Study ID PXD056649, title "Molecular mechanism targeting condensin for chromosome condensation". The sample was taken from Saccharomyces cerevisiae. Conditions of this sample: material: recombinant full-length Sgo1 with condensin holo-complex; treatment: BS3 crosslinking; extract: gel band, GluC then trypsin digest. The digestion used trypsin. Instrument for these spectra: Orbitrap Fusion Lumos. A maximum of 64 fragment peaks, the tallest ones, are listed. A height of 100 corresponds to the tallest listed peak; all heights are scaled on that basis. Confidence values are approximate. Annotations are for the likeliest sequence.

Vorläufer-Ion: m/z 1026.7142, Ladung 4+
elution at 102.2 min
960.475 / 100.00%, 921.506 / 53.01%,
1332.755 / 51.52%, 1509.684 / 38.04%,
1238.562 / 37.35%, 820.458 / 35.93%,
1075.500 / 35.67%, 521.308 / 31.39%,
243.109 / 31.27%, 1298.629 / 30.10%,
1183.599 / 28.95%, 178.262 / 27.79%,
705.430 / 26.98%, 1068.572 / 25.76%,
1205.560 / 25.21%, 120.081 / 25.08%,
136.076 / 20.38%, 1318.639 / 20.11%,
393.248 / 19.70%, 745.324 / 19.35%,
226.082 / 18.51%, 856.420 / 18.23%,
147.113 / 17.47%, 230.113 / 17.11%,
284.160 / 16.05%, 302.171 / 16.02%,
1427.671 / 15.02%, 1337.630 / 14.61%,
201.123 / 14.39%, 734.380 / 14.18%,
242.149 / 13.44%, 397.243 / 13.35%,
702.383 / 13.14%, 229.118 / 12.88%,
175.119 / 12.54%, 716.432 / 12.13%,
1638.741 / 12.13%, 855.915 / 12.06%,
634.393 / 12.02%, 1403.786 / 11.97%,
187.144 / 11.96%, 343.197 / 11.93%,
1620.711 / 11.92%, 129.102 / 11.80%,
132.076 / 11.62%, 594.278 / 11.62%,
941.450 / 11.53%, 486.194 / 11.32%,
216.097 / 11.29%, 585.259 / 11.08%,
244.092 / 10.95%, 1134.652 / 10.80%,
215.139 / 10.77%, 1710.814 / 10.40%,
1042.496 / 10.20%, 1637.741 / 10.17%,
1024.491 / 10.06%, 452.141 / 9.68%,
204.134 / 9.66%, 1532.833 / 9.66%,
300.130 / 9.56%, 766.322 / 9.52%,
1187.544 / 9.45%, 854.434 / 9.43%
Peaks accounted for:
147.11	y1 +K
393.25	y3 +FV
521.31	y4 +Q
634.39	y5 +I
705.43	y6 +A
820.46	y7 +D
921.51	y8 +T
1068.57	y9 +F
1183.60	y10 +D
1298.63	y11 +D
1427.67	y12 +E
243.11	b2 +NQ
300.13	b3 +G
486.19	b5 +AD
585.26	b6 +V
129.10	y1-H2O
226.08	b2-NH3
216.10	internal GGT
244.09	internal GAD
120.08	imm F
Suggested sequence: NQGADVTNTTQDNGGDKELEM(+15.99)IGGTNEDDFTDAIQFVK
Est. probability: 0.90
Alternative assignments: nothing close
Chemical formula: C169H263N47O70S
Error: +2.2 ppm
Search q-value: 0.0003
Source protein: Condensin complex subunit 1 (YCS4, Q06156)
Protein positions: 884-921
Organism: Saccharomyces cerevisiae